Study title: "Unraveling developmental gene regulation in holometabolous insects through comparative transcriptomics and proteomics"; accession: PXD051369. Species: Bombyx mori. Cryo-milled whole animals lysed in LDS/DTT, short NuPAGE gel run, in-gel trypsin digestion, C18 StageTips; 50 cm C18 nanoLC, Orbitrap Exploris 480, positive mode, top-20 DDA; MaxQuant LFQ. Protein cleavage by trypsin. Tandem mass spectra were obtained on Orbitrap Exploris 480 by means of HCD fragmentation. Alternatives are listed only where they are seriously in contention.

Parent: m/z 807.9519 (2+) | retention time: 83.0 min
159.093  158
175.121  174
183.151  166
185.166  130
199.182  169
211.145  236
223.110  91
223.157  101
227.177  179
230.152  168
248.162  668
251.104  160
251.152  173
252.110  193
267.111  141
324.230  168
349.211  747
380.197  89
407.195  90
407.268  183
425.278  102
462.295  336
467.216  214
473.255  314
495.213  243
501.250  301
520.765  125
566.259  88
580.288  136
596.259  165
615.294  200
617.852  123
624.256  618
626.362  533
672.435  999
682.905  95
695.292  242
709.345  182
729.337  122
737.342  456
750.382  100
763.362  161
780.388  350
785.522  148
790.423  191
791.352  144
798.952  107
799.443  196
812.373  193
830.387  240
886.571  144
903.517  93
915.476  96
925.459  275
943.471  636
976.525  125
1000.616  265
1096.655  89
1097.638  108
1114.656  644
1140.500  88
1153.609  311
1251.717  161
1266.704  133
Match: YSLHNNTLPLLTTK
Probability correct: 0.99
Modifications: none | Formula: C73H119N19O22 | Calculated monoisotopic mass: 1613.8777 Da | Matched intensity: 69% | Protein's organism: Bombyx mori | Measured neutral mass: 1613.889 Da
Assigned peaks: 248.162 = y_2 +TK; 349.211 = y_3 +T; 462.295 = y_4 +L; 672.435 = y_6 +PL; 785.522 = y_7 +L; 886.571 = y_8 +T; 1000.616 = y_9 +N; 1114.656 = y_10 +N; 1251.717 = y_11 +H; 626.362 = y_11^2+; 682.905 = y_12^2+ +L; 251.104 = b_2 +YS; 501.250 = b_4 +LH; 615.294 = b_5 +N; 729.337 = b_6 +N; 830.387 = b_7 +T; 943.471 = b_8 +L; 520.765 = b_9^2+ +P; 1153.609 = b_10 +L; 1266.704 = b_11 +L; 230.152 = y_2-18; 1096.655 = y_10-18; 1097.638 = y_10-17; 617.852 = y_11-17^2+; 812.373 = b_7-18; 925.459 = b_8-18; 223.110 = a_2; 473.255 = a_4; 915.476 = a_8; 798.952 = precursor-18^2+; 799.443 = precursor-17^2+; 183.151 = int LP-28; 199.182 = int LL-28; 211.145 = int LP; 223.157 = int LH-28; 227.177 = int LL; 251.152 = int LH; 252.110 = int HN; 324.230 = int LPL; 425.278 = int TLPL